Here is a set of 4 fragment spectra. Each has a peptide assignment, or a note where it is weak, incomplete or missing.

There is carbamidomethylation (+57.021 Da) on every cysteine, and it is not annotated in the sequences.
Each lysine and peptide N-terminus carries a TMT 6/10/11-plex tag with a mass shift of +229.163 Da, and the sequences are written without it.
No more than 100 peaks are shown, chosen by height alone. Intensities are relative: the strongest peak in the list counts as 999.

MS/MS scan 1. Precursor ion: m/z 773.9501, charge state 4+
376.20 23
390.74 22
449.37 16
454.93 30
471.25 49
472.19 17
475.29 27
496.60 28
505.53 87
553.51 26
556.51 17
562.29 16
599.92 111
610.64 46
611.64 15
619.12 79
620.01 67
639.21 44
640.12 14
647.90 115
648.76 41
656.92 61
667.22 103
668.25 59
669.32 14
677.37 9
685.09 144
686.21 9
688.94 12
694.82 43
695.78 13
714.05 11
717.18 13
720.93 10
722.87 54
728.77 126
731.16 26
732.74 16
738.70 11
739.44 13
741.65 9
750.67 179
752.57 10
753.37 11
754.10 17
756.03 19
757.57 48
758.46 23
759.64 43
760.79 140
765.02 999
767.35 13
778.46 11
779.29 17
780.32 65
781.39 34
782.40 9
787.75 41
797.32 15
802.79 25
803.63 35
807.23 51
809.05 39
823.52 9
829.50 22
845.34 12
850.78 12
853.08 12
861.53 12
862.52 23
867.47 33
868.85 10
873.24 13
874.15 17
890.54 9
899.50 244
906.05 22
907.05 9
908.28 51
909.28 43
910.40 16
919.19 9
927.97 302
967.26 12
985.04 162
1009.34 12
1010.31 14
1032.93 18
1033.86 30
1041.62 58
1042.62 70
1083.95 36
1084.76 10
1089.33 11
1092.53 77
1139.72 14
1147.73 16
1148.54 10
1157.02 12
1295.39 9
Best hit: QIPVLQTNNGPSLMGLSTIATHLVK at M+2 - 90%; QIPVLQTNN[Deamidated]GPSLMGLSTIATHLVK at M+1 - 5%
Matched peaks, taking the likeliest candidate:
* 765.02 = y20-H2O+++
* 927.97 = y16++
* 899.50 = y15++
* 750.67 = y12++
* 985.04 = y17++
* 685.09 = y11++
* 647.90 = b10++
* 599.92 = y9++ or y15+++
* 667.22 = b4
* 505.53 = y7++ or b7++
* 780.32 = b5
* 668.25 = b4 isotope
* 908.28 = b6
* 471.25 = b2
* 781.39 = b5 isotope
* 475.29 = y2
* 376.20 = y1
* 472.19 = b2 isotope

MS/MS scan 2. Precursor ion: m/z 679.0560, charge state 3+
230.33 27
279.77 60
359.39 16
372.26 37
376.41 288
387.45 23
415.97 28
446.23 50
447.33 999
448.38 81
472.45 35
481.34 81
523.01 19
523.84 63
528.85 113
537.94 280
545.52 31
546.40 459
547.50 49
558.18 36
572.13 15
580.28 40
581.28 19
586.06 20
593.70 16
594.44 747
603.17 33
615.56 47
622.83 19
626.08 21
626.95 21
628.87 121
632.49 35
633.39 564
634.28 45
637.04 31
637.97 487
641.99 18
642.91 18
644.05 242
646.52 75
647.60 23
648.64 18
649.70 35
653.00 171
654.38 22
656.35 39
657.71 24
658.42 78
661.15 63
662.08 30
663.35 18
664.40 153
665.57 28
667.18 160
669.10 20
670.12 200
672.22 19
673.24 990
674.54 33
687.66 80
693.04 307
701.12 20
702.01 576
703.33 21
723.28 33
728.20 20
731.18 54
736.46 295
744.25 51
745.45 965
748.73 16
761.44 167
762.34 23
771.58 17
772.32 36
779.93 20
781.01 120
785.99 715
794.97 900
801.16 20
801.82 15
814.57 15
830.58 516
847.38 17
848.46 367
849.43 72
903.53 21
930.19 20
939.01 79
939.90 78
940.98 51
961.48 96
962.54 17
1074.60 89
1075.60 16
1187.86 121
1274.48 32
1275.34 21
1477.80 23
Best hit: RGN[Deamidated]NTTSLLSQSVAK - 80%; RGNN[Deamidated]TTSLLSQSVAK - 5%
Matched peaks, taking the likeliest candidate:
* 447.33 = y2
* 673.24 = prec-H2O+++
* 745.45 = b12++
* 794.97 = b13++
* 594.44 = b9++
* 785.99 = b13-H2O++
* 702.01 = b11++
* 633.39 = y4
* 830.58 = b14++
* 637.97 = b10++
* 546.40 = y3
* 848.46 = y6
* 693.04 = b11-H2O++
* 736.46 = b12-H2O++
* 376.41 = y1
* 537.94 = b8++ or y8++
* 761.44 = y5
* 628.87 = b10-H2O++
* 1187.86 = b9
* 528.85 = b8-H2O++ or y8-H2O++
* 961.48 = b7
* 1074.60 = b8 or y8
* 448.38 = y2 isotope
* 481.34 = y7++ or b7++
* 849.43 = y6 isotope
* 279.77 = b3++
* 547.50 = y3 isotope
* 634.28 = y4 isotope
* 1477.80 = y12
* 762.34 = y5 isotope
* 654.38 = b4-H2O
* 962.54 = b7 isotope

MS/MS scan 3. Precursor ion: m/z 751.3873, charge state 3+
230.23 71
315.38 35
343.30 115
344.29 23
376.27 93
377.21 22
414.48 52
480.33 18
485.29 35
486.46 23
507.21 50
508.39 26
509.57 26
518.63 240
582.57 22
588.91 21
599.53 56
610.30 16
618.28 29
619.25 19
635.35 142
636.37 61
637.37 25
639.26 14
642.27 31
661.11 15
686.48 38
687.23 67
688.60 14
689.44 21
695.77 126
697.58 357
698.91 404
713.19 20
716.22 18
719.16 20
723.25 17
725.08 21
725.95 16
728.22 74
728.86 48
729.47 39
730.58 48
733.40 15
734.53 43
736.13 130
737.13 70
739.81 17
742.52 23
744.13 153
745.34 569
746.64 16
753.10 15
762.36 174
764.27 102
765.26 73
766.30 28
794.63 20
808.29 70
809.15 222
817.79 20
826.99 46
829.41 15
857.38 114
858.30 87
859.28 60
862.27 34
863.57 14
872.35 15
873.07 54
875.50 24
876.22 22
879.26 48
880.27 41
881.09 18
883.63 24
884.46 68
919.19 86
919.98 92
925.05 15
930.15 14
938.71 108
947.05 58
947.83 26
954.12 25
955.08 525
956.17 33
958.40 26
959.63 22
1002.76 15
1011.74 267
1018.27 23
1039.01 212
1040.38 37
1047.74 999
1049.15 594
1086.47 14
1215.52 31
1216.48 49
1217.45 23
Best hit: IAANEETQERDEQMK at M+2 - 70%; IAANEETQERDEQ[Deamidated]MK at M+1 - 25%
Matched peaks, taking the likeliest candidate:
* 697.58 = y9++
* 518.63 = y6++
* 762.36 = y10++
* 744.13 = b11++
* 635.35 = y3
* 343.30 = b1
* 857.38 = b6
* 764.27 = y4
* 376.27 = y1
* 919.19 = y13++
* 728.22 = b5
* 636.37 = y3 isotope
* 507.21 = y2
* 879.26 = y5
* 686.48 = b10++
* 485.29 = b3
* 1215.52 = b9
* 958.40 = b7
* 377.21 = y1 isotope

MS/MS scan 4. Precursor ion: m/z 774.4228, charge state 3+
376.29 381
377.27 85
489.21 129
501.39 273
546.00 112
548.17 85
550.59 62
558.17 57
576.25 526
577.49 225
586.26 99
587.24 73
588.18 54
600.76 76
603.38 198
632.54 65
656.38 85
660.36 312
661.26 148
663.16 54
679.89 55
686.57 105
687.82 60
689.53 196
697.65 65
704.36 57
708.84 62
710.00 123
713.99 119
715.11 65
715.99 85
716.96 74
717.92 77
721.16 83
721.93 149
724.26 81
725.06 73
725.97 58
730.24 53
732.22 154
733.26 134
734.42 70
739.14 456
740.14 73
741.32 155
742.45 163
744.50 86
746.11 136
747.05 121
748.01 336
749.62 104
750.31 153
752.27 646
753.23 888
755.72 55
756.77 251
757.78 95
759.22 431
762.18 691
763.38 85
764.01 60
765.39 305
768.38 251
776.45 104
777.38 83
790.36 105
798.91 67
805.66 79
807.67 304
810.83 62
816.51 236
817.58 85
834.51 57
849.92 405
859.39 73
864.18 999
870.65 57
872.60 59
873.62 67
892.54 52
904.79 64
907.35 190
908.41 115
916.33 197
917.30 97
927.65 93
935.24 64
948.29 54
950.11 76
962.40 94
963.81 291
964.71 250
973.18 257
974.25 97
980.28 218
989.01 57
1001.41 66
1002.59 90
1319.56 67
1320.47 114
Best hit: FHQVWYDNPQSISLK at M+1 - 99%
Matched peaks:
* 864.18 = b12-H2O++
* 576.25 = y3
* 376.29 = y1
* 660.36 = b8++
* 807.67 = b11-H2O++
* 501.39 = y7++
* 973.18 = b14++
* 768.38 = prec-H2O+++
* 816.51 = b11++
* 603.38 = b7++
* 916.33 = b13++
* 689.53 = y4
* 741.32 = b4
* 489.21 = y2
* 546.00 = b6++
* 790.36 = y11++
* 776.45 = y5
* 927.65 = b5
* 1319.56 = b8
* 697.65 = y10++
* 708.84 = b9++

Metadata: Sample species: Mus musculus. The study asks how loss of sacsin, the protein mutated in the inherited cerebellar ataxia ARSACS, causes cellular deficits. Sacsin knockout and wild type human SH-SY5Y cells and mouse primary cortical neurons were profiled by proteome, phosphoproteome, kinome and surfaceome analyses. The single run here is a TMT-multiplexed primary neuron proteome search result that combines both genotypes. Cleavage enzyme: trypsin. Fragmentation technique: CID. Fragment m/z values are accurate only to about 0.5.